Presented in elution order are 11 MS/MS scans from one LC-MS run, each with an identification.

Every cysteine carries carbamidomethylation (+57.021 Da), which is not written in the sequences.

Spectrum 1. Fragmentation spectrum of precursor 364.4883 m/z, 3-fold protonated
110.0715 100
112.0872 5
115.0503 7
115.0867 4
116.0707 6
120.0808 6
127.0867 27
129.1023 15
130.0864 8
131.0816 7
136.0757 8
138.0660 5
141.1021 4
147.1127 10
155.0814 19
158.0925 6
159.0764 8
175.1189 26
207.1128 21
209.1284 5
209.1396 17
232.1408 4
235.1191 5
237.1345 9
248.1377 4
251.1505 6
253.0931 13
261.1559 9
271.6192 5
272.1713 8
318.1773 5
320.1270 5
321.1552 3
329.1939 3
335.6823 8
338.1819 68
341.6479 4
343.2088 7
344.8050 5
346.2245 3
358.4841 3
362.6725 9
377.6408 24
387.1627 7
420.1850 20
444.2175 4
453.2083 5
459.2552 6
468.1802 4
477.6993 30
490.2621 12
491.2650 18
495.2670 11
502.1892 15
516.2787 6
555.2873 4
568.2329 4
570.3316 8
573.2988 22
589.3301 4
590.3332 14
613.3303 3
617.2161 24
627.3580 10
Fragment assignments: imm(H) (110.0715), imm(R-NH3) (112.0872), imm(Y) (136.0757), y1-NH3 (158.0925), y1 (175.1189), b2 (253.0931), b5^2 (320.1270), y2-NH3 (321.1552), y2 (338.1819), precursor-H2O^3 (358.4841), y5^2 (362.6725), b6^2 (377.6408), internal DDR (387.1627), y6^2 (420.1850), y3 (453.2083), y7^2 (477.6993), internal DDRD (502.1892), y4 (568.2329)
Best match: HDDRDDYR - 99%
Elemental formula: C43H62N16O18; Intensity explained: 47%; Backbone bonds with an ion: 7 of 7; Species: Phaffia rhodozyma; Residues whose order the peaks leave open: none

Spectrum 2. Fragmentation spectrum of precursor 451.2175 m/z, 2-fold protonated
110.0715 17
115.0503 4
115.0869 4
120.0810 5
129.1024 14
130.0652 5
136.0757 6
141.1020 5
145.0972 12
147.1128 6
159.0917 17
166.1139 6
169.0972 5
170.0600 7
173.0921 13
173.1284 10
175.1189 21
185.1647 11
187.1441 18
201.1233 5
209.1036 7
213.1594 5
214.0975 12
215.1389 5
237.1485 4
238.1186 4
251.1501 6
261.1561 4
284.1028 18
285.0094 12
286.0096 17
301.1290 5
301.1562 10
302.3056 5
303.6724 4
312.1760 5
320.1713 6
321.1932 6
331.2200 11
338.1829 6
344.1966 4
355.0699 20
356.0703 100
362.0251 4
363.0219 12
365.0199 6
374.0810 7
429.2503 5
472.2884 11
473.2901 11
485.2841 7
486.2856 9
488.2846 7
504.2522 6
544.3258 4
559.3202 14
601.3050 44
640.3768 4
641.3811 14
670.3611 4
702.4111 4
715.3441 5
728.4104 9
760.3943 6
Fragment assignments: imm(W) (159.0917), y1 (175.1189), b2-NH3 (284.1028), b2 (301.1290), y6^2 (301.1562), y5 (504.2522), y6 (601.3050), y7 (715.3441)
Best match: WNPGQGSR - 95%
Elemental formula: C38H56N14O12; Intensity explained: 19%; Backbone bonds with an ion: 4 of 7; Species: Phaffia rhodozyma; Residues whose order the peaks leave open: G4-S7

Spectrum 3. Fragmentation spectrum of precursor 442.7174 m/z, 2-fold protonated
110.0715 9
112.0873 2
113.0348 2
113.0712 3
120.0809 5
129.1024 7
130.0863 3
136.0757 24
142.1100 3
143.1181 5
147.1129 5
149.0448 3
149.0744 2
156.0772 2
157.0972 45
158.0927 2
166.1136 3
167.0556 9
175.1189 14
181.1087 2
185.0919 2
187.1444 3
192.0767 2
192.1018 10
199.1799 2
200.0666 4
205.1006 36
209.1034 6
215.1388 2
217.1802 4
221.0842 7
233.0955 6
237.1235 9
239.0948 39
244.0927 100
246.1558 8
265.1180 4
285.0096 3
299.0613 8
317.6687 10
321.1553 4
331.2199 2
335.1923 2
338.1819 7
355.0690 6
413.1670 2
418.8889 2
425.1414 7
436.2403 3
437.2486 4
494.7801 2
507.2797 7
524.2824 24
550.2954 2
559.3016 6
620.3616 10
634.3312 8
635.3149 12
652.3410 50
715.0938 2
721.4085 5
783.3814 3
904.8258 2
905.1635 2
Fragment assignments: imm(R-NH3) (112.0873), imm(Y) (136.0757), y1-NH3 (158.0927), y1 (175.1189), a2 (205.1006), b2 (233.0955), y5-H2O^2 (317.6687), y2-NH3 (321.1553), y2 (338.1819), y3 (437.2486), y4 (524.2824), y5-H2O (634.3312), y5-NH3 (635.3149), y5 (652.3410), y6 (783.3814)
Best match: TMQSVYR - 99%
Elemental formula: C37H61N11O12S; Intensity explained: 35%; Backbone bonds with an ion: 6 of 6; Species: Phaffia rhodozyma; Residues whose order the peaks leave open: none

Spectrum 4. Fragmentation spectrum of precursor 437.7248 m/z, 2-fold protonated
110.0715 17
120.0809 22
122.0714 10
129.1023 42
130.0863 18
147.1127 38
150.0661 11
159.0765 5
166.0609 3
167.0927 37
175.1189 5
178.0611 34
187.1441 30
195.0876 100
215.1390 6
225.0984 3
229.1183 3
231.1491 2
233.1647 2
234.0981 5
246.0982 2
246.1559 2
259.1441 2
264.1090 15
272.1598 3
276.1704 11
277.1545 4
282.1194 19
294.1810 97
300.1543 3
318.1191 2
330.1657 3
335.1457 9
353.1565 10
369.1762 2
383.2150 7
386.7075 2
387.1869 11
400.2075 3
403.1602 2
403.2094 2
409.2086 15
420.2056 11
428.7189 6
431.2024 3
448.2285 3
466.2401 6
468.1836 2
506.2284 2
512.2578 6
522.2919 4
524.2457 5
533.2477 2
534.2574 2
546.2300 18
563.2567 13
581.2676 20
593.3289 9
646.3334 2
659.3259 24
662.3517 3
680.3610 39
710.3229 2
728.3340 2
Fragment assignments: imm(H) (110.0715), imm(F) (120.0809), y1-H2O (129.1023), y1-NH3 (130.0863), y1 (147.1127), internal SA (159.0765), a2 (167.0927), b2 (195.0876), internal HS (225.0984), internal ID (229.1183), b3-H2O (264.1090), internal SAI (272.1598), y2-H2O (276.1704), y2-NH3 (277.1545), b3 (282.1194), y2 (294.1810), internal AID (300.1543), b4-H2O (335.1457), b4 (353.1565), internal SAID (387.1869), y7-H2O^2 (400.2075), y3 (409.2086), precursor-H2O^2 (428.7189), b5-H2O (448.2285), b5 (466.2401), y4 (522.2919), b6-H2O (563.2567), b6 (581.2676), y5 (593.3289), y6-H2O (662.3517), y6 (680.3610), b7-H2O (710.3229), b7 (728.3340)
Best match: GHSAIDFK - 99%
Elemental formula: C39H59N11O12; Intensity explained: 74%; Backbone bonds with an ion: 6 of 7; Species: Phaffia rhodozyma; Residues whose order the peaks leave open: G1-H2

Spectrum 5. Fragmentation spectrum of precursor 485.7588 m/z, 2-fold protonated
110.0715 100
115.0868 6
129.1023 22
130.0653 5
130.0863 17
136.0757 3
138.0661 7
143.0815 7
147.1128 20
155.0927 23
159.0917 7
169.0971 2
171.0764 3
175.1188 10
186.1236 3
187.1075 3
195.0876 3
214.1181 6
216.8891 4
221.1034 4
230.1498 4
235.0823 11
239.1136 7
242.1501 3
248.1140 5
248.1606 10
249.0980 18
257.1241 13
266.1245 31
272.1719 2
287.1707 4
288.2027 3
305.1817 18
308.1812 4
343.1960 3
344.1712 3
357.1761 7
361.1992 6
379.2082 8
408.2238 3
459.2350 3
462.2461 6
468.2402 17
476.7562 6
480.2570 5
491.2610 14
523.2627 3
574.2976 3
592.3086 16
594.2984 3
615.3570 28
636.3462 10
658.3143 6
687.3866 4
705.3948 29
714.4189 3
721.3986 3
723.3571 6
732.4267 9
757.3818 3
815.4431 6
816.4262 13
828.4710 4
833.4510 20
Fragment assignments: imm(H) (110.0715), y1-H2O (129.1023), y1-NH3 (130.0863), y1 (147.1128), imm(W) (159.0917), y2-H2O (230.1498), internal QI (242.1501), b2-H2O (248.1140), y2 (248.1606), b2-NH3 (249.0980), b2 (266.1245), y3-H2O (287.1707), y3 (305.1817), internal QIT (343.1960), b3-H2O (361.1992), b3 (379.2082), y7-H2O^2 (408.2238), b4-H2O (462.2461), precursor-H2O^2 (476.7562), b4 (480.2570), y4 (491.2610), y5-H2O (574.2976), y5 (592.3086), y6-H2O (687.3866), y6 (705.3948), b6 (723.3571), y7-H2O (815.4431), y7-NH3 (816.4262), y7 (833.4510)
Best match: HQITWGTK - 99%
Elemental formula: C44H67N13O12; Intensity explained: 64%; Backbone bonds with an ion: 7 of 7; Species: Phaffia rhodozyma; Residues whose order the peaks leave open: none

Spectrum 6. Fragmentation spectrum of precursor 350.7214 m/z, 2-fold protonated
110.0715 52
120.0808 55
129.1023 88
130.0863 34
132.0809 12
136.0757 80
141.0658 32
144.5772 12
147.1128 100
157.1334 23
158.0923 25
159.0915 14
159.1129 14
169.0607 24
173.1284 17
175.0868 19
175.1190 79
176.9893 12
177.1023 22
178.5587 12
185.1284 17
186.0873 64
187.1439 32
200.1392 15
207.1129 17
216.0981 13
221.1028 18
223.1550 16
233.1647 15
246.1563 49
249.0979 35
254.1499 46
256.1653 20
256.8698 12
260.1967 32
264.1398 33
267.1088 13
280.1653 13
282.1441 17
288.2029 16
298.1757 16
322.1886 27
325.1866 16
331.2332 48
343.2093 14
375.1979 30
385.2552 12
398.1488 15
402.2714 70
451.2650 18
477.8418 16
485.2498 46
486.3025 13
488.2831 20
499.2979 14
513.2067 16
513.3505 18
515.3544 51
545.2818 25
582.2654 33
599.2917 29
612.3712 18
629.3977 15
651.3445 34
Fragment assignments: y1-H2O (129.1023), y1-NH3 (130.0863), y1 (147.1128), a2 (158.0923), b2-NH3 (169.0607), b2 (186.0873), internal IAA (256.1653), y2 (260.1967), b3-NH3 (282.1441), y3 (331.2332), y4 (402.2714), y5 (515.3544), y6-NH3 (612.3712), y6 (629.3977)
Best match: ANIAALK - 99%
Elemental formula: C31H57N9O9; Intensity explained: 33%; Backbone bonds with an ion: 6 of 6; Species: Phaffia rhodozyma; Residues whose order the peaks leave open: none

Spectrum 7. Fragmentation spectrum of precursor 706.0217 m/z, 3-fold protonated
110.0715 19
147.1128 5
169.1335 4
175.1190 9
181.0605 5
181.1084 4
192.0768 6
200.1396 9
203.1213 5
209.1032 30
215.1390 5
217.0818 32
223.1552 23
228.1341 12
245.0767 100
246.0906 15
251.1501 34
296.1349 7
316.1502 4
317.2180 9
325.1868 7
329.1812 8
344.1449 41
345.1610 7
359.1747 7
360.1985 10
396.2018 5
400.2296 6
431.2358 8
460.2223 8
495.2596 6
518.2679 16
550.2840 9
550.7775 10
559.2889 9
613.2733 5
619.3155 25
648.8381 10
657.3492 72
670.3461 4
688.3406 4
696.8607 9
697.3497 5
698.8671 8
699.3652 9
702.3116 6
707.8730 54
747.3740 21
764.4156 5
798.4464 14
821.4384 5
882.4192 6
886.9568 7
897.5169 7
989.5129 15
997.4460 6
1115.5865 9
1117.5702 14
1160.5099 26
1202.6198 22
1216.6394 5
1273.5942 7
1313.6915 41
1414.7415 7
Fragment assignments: y1 (175.1190), internal NI-CO (200.1396), internal IT (215.1390), a2 (217.0818), internal NI (228.1341), b2 (245.0767), internal MN (246.0906), a3 (316.1502), internal PVQ (325.1868), internal NIT (329.1812), b3 (344.1449), internal VMN (345.1610), internal MNI (359.1747), y3 (360.1985), y4 (431.2358), internal MNIT (460.2223), y8^2 (495.2596), y5 (518.2679), y9-H2O^2 (550.2840), y9-NH3^2 (550.7775), y9^2 (559.2889), y6 (619.3155), y11-NH3^2 (648.8381), y11^2 (657.3492), y12-H2O^2 (698.8671), y12-NH3^2 (699.3652), b6 (702.3116), y12^2 (707.8730), y7 (747.3740), y13^2 (764.4156), y14^2 (821.4384), y15^2 (886.9568), y8 (989.5129), y9 (1117.5702), y10 (1216.6394), y11 (1313.6915), y12 (1414.7415)
Best match: DEVMNITPVQK(+114.04)QTSAGQR - 99%
Elemental formula: C86H146N28O32S; Intensity explained: 69%; Backbone bonds with an ion: 15 of 17; Species: Phaffia rhodozyma; Residues whose order the peaks leave open: D1-E2, G16-Q17
Likely also present: AHSSMVGVELPQR, charge 2, m/z 705.86; its peaks: b2 (209.1032), b3 (296.1349), y3 (400.2296), b6 (613.2733), y7 (798.4464), y8 (897.5169), y10 (1115.5865), y11 (1202.6198)

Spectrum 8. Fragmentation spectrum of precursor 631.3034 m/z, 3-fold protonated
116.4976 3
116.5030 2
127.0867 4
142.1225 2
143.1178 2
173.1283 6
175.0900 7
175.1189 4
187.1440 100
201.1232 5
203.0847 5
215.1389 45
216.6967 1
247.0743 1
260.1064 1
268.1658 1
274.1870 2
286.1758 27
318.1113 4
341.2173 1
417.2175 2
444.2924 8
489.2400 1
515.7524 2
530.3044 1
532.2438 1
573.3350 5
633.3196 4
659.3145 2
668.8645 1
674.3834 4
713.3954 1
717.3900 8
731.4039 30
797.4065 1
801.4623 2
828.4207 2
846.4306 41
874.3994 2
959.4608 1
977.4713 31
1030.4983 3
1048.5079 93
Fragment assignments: y1 (175.1189), y3 (417.2175), y4 (530.3044), b6 (659.3145), y7 (874.3994)
Best match: THSLYGPYVDNDLQNR - 90%
Elemental formula: C82H122N24O28; Intensity explained: 2%; Backbone bonds with an ion: 5 of 15; Species: Phaffia rhodozyma; Residues whose order the peaks leave open: T1-G6, P7-V9, D10-D12, Q14-N15

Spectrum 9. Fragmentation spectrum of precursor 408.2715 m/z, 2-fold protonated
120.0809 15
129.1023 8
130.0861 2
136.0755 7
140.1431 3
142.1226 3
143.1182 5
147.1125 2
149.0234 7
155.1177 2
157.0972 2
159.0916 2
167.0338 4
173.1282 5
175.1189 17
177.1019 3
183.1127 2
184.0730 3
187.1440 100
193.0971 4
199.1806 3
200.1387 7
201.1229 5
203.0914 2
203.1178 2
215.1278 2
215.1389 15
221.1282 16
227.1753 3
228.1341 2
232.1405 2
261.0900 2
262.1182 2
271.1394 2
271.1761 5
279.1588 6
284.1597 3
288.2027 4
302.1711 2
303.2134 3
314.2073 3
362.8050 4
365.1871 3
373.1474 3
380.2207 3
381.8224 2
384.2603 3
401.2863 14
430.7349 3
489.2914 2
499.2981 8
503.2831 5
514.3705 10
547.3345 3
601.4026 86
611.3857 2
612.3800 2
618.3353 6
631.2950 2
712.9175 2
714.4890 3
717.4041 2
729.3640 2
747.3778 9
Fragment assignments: internal LS-CO (173.1282), y1 (175.1189), internal LS-H2O (183.1127), a2 (187.1440), internal II-CO (199.1806), internal LS (201.1229), b2 (215.1389), internal II (227.1753), y2-NH3 (271.1761), b3-H2O (284.1597), y2 (288.2027), b3 (302.1711), internal LSI (314.2073), y3-NH3 (384.2603), y3 (401.2863), y4 (514.3705), y5 (601.4026), y6 (714.4890)
Best match: TLSIILR - 99%
Elemental formula: C37H70N10O10; Intensity explained: 61%; Backbone bonds with an ion: 6 of 6; Species: Phaffia rhodozyma; Residues whose order the peaks leave open: none

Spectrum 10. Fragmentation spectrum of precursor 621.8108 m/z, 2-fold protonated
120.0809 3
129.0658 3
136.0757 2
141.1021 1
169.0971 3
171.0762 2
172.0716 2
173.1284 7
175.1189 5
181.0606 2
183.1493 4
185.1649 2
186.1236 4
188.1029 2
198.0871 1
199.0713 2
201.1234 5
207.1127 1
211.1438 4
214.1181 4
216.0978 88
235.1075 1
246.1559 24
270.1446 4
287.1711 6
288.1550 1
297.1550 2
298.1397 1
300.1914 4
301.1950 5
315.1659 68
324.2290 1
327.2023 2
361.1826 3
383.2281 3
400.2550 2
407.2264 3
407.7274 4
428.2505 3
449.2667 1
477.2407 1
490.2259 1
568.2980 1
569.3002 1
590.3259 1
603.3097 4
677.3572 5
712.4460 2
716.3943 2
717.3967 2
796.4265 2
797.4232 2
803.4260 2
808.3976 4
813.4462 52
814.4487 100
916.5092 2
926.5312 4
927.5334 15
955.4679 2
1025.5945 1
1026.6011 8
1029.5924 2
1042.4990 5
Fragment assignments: imm(F) (120.0809), a2 (173.1284), y1 (175.1189), b2 (201.1234), b3-H2O (270.1446), b3 (288.1550), y4 (477.2407), y5 (590.3259), y6 (677.3572), y7 (808.3976), y8 (955.4679), y9 (1042.4990)
Best match: SLSFMSLSSQR - 90%
Elemental formula: C52H87N15O18S; Intensity explained: 9%; Backbone bonds with an ion: 7 of 10; Species: Phaffia rhodozyma; Residues whose order the peaks leave open: S1-L2, S8-Q10
Likely also present: TNVIPIIEDAR, charge 2, m/z 620.85; its peaks: b2 (216.0978), y2 (246.1559), b3 (315.1659), y3 (361.1826), b4 (428.2505), y4 (490.2259), y5 (603.3097), y6 (716.3943), y7 (813.4462), y8 (926.5312), y9 (1025.5945)

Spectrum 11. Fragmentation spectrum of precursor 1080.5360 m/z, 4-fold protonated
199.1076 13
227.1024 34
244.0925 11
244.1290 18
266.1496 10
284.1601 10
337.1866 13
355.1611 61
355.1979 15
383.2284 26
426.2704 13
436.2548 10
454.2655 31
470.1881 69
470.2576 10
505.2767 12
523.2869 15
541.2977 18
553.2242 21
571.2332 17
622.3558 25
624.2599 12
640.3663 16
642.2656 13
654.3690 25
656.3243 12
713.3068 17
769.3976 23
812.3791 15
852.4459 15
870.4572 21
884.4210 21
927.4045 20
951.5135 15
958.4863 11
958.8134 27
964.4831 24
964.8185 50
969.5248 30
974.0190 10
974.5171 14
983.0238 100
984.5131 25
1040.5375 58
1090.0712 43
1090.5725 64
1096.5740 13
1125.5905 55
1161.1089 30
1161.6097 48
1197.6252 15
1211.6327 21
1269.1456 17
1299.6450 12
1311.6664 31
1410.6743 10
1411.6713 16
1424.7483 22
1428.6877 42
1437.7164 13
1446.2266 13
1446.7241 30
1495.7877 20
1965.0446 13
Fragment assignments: internal EP-CO (199.1076), internal EP (227.1024), internal NE (244.0925), internal TAA (244.1290), internal PSV-H2O (266.1496), internal PSV (284.1601), b4-H2O (337.1866), internal PEQ (355.1611), b4 (355.1979), internal PSVV (383.2284), a5 (426.2704), b5-H2O (436.2548), b5 (454.2655), internal NEEP (470.1881), internal PSVVS (470.2576), b6-H2O (523.2869), b6 (541.2977), internal PEQDT (571.2332), b7-H2O (622.3558), b7 (640.3663), y4 (654.3690), y5 (769.3976), b9-H2O (852.4459), b9 (870.4572), y6 (884.4210), b10-H2O (951.5135), y26^3 (964.4831), y26^3 13C (964.8185), b10 (969.5248), y17-H2O^2 (974.0190), y17-NH3^2 (974.5171), y17^2 (983.0238), y18^2 (1040.5375), y19^2 (1090.0712), y19^2 13C (1090.5725), y8 (1096.5740), y20^2 (1125.5905), y21^2 (1161.1089), y21^2 13C (1161.6097), y9 (1197.6252), y22^2 (1211.6327), y23^2 (1269.1456), b13 (1299.6450), y10 (1311.6664), b14-H2O (1410.6743), b14-NH3 (1411.6713), y11 (1424.7483), b14 (1428.6877), y26-NH3^2 (1437.7164), y26^2 (1446.2266), y26^2 13C (1446.7241), y12 (1495.7877), y17 (1965.0446)
Best match: APSVVSVTEVSNEEPEQDTAAVDPSTALALNTIVDDHK(+114.04)QK - 98%
Elemental formula: C182H296N50O71; Intensity explained: 88%; Backbone bonds with an ion: 23 of 39; Species: Phaffia rhodozyma; Residues whose order the peaks leave open: A1-V4, T8-E9, S11-E13, P15-Q17, P24-L28, I33-V34, H37-K40

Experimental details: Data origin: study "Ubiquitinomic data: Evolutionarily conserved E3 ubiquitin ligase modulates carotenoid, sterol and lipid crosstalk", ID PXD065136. Sample origin: Phaffia rhodozyma. The sample: strain: CBS 6938; genotype: wild type; material: cells; time: 12 h culture; extract: K-ε-GG ubiquitin remnant peptide enrichment. Enzyme used for proteolysis: trypsin. Instrument and fragmentation method: Q Exactive HF-X, HCD.